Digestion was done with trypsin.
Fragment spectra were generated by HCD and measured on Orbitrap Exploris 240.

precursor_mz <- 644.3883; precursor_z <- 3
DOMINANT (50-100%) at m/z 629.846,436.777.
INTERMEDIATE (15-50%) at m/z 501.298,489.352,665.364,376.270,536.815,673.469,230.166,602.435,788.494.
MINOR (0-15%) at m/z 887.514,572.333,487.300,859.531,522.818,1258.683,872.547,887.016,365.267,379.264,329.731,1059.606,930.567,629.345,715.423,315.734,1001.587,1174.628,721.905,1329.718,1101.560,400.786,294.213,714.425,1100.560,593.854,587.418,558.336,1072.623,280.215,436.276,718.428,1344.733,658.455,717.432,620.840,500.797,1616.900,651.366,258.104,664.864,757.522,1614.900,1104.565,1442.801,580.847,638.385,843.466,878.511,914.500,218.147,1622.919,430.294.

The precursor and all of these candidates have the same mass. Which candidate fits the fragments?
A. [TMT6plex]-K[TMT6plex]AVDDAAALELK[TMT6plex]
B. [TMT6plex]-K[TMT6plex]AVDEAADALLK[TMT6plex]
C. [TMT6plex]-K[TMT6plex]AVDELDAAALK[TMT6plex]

B, which is [TMT6plex]-K[TMT6plex]AVDEAADALLK[TMT6plex].

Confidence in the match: confident
Fragment assignments: 230.166 whole tag | 258.104 int. AAD | 294.213 b1++ | 329.731 b2++ | 376.270 y1 | 379.264 b3++ | 436.777 b4++ | 489.352 y2 | 501.298 b5++ | 536.815 b6++ | 572.333 b7++ | 587.418 b1 | 602.435 y3 | 620.840 b8-H2O++ | 629.846 b8++ | 638.385 parent-H2O+++ | 658.455 b2 | 665.364 b9++ | 673.469 y4 | 721.905 b10++ | 757.522 b3 | 788.494 y5 | 859.531 y6 | 872.547 b4 | 930.567 y7 | 1001.587 b5 | 1059.606 y8 | 1072.623 b6 | 1174.628 y9 | 1258.683 b8 | 1329.718 b9 | 1344.733 y11 | 1442.801 b10